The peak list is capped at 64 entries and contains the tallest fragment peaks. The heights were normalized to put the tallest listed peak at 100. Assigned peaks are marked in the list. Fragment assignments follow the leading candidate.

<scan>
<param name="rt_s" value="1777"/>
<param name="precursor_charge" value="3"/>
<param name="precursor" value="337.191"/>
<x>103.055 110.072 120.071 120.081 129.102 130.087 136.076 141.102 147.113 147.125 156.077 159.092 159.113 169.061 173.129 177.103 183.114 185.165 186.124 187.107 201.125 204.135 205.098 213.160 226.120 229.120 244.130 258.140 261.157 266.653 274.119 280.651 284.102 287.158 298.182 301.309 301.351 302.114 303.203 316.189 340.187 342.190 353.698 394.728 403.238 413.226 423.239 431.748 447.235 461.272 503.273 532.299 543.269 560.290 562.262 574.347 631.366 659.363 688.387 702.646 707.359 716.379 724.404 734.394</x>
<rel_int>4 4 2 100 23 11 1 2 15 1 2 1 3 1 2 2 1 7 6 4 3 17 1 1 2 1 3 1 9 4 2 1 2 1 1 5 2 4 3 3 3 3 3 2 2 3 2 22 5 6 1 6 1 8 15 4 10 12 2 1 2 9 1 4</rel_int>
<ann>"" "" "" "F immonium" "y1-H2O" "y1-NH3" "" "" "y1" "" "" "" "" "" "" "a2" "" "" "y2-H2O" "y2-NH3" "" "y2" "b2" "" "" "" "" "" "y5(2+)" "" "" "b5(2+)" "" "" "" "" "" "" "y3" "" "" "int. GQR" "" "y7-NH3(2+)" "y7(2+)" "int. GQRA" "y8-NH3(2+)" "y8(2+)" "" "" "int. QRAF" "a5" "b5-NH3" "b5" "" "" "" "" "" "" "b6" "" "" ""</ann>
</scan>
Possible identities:
1) FGQRAFVGK (99%)
Modifications: none | Monoisotopic mass: 1008.5505 Da | Share of listed intensity explained: 63% | Bond coverage: 7 of 8 | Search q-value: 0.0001 | Order not shown by the fragments: Q3-R4

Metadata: The sample was prepared from Mus musculus. The sample: strain: C57BL/10J; extract: SDS lysate, MED FASP LysC and trypsin digest. Proteins were proteolysed with trypsin. Acquisition details: instrument Q Exactive HF, fragmentation HCD.